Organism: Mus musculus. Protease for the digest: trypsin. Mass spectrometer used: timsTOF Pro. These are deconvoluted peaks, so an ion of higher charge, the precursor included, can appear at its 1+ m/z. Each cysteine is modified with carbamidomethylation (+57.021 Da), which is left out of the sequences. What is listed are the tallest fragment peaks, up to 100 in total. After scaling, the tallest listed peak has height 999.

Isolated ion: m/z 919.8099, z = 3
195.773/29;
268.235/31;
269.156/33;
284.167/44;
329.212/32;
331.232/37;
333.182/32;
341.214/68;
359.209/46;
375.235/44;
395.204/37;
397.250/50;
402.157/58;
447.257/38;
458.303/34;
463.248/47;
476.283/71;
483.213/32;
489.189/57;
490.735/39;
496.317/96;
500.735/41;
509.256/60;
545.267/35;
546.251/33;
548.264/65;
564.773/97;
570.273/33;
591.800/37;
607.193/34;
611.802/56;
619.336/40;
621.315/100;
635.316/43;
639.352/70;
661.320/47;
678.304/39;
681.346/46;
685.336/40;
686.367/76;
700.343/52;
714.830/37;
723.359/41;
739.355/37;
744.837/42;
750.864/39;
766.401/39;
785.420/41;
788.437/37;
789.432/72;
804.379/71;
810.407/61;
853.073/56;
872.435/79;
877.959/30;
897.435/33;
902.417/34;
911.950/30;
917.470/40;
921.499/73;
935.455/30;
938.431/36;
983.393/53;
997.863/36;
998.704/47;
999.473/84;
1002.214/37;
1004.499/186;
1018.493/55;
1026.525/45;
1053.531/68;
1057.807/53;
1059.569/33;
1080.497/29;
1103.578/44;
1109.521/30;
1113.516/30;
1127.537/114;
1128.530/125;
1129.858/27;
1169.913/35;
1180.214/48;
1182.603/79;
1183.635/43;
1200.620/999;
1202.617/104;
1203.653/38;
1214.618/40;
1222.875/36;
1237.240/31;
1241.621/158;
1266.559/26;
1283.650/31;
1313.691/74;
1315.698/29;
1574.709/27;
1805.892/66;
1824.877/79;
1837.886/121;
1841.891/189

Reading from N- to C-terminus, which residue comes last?
Lysine [K].

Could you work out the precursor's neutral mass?
Neutral mass: 2756.408 Da; formula: (m/z − 1.00728) × 3.

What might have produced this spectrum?
#1 KFVTYSSGEQLFGLPVTDYEVLHK - 99%

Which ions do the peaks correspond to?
{"y(2)+": 284.17, "y(3)+": 397.25, "y(4)+": 496.32, "y(6)+": 788.44, "y(8)+": 1004.50, "y(9)+": 1103.58, "y(10)+": 1200.62, "y(11)+": 1313.69, "y(22)++": 1241.62, "b(3)+": 375.24, "b(4)+": 476.28, "b(5)+": 639.35, "b(9)+": 999.47, "b(10)+": 1127.54, "y(10)-H2O+": 1182.60, "y(10)-H2O++": 591.80, "b(10)-H2O+": 1109.52, "b(11)-H2O++": 611.80, "b(12)-H2O++": 685.34, "int(SGEQ)": 402.16}